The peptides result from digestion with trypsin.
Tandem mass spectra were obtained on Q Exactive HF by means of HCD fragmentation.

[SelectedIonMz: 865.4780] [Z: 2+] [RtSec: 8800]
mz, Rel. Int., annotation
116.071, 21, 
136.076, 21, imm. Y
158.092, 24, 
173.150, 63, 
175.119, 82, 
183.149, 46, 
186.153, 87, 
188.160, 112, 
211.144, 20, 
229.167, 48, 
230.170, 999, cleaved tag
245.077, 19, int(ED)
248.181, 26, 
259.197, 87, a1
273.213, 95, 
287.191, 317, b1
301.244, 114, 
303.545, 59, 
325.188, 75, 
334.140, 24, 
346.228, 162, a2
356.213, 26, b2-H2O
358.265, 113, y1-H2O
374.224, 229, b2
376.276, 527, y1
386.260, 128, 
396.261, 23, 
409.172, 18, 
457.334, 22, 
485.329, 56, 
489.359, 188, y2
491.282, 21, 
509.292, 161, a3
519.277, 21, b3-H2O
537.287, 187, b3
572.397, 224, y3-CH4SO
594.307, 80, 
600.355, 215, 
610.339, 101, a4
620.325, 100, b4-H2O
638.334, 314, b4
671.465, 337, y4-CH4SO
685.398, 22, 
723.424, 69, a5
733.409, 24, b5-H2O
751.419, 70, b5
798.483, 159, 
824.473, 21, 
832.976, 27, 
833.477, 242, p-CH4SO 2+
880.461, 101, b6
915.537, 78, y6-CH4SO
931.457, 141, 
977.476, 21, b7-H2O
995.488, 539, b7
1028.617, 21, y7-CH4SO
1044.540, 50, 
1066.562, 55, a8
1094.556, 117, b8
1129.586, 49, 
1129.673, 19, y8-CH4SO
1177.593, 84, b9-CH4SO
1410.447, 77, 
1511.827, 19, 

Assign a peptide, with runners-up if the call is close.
{"(tmt)-GSYTIEDVM(ox)IK(tmt)": "99%"}

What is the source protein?
H(+)-transporting two-sector ATPase (ATPVA, R1FNW2), residues 172 to 182 (not unique: other genes encoding it, 1).